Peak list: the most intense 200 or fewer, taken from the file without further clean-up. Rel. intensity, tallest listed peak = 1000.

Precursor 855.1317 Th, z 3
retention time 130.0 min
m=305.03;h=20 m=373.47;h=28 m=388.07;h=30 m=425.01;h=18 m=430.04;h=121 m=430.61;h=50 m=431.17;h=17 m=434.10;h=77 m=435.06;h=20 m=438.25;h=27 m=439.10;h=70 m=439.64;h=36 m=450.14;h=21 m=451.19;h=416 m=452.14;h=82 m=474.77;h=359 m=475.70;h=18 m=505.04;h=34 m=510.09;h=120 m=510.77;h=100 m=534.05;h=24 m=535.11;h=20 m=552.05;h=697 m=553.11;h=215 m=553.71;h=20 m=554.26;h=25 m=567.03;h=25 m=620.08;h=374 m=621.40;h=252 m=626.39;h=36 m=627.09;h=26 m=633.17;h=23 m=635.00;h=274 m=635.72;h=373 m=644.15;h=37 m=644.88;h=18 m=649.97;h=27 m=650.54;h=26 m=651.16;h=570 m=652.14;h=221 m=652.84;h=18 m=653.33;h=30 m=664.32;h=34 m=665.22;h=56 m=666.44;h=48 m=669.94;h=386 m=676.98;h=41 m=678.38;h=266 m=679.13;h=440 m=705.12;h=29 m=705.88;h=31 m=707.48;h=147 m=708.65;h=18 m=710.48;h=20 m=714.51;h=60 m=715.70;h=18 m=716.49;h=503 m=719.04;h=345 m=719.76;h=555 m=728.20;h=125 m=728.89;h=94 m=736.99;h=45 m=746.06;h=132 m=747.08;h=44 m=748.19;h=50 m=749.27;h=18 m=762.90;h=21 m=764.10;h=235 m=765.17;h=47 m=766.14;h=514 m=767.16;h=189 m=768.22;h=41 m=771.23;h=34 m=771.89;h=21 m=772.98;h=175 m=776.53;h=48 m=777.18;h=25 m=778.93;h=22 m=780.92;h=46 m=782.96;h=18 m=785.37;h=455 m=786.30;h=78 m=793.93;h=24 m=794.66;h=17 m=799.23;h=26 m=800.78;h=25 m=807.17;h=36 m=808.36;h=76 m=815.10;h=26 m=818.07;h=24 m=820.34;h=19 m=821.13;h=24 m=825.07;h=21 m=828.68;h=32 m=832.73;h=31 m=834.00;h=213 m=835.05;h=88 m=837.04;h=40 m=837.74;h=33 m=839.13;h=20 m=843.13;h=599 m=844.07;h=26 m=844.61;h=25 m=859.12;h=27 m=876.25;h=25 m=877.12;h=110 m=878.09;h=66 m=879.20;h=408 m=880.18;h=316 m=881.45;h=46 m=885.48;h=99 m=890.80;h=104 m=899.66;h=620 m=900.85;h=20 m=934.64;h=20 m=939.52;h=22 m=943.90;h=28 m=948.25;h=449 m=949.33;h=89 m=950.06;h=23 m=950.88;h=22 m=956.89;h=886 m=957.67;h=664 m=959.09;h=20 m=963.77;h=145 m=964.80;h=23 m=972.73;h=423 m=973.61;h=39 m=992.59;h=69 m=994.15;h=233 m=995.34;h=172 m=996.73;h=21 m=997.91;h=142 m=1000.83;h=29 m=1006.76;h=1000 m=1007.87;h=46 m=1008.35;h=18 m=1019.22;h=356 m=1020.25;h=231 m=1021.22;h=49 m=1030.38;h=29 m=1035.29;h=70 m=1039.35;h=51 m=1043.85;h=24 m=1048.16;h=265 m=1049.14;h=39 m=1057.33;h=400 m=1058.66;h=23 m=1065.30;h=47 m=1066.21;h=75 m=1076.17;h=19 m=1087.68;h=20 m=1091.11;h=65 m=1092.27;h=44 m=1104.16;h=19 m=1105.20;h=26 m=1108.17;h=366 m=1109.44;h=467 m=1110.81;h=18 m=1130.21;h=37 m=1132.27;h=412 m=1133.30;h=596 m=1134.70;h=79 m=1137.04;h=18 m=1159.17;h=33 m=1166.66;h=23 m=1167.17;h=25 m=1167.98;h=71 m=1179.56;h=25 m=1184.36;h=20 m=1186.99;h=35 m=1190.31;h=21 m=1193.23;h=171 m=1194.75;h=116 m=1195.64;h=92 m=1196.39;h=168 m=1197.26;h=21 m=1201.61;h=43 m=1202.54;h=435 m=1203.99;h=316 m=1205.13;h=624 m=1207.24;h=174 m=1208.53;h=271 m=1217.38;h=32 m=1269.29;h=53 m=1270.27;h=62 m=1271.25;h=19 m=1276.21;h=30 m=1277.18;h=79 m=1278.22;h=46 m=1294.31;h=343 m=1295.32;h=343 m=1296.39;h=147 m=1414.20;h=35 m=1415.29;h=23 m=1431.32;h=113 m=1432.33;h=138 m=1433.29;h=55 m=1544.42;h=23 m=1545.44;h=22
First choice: (tmtpro)-EADGSIAALHSVNDLDVTK(tmtpro) (confidence 99%)
Modified residues: a TMTpro tag on the N-terminus and a TMTpro tag on K19
Theoretical neutral mass: 2562.3786 Da
Error: -2.1 ppm
Matched intensity: 52%
Precursor neutral mass: 2562.373 Da
Marked peaks:
- b17++, 1006.76
- b16++, 956.89
- y2+, 552.05
- b15++, 899.66
- b14++, 843.13
- y3+, 651.16
- y4+, 766.14
- y10++, 716.49
- b13++, 785.37
- b7+, 948.25
- b11++, 679.13
- y16++, 972.73
- y1+, 451.19
- b9+, 1132.27
- y5+, 879.20
- b18++, 1057.33
- b3+, 620.08
- b10++, 635.72
- y7+, 1108.17
- b8+, 1019.22
- y9+, 1294.31
- y9+ M+1, 1295.32
- b5+, 764.10
- y6+, 994.15
- b8+ M+1, 1020.25
- y3+ M+1, 652.14
- y2+ M+1, 553.11
- y4+ M+1, 767.16
- y11++, 772.98
- y8+, 1207.24
- y6+ M+1, 995.34
- b17-NH3++ or b17-H2O++, 997.91
- b5-H2O+, 746.06
- b12++, 728.20
- y10+, 1431.32
- b6+, 877.12
- b7+ M+1, 949.33
- y1+ M+1, 452.14
- b6+ M+1, 878.09
- b5+ M+1, 765.17
- b5-H2O+ M+1, 747.08
- b4+, 676.98
- b2+, 505.04

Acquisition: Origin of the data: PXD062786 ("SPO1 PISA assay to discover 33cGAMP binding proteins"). Sample species: Bacillus phage SPO1. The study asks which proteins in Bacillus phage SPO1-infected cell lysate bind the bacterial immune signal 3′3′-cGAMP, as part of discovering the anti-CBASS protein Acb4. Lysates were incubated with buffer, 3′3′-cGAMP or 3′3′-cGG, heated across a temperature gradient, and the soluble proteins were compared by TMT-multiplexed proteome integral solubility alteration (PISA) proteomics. Digestion of the proteins employed trypsin. Tandem mass spectra were obtained on Orbitrap Eclipse by means of CID fragmentation. The fragment scans are low resolution (about ±0.5 m/z).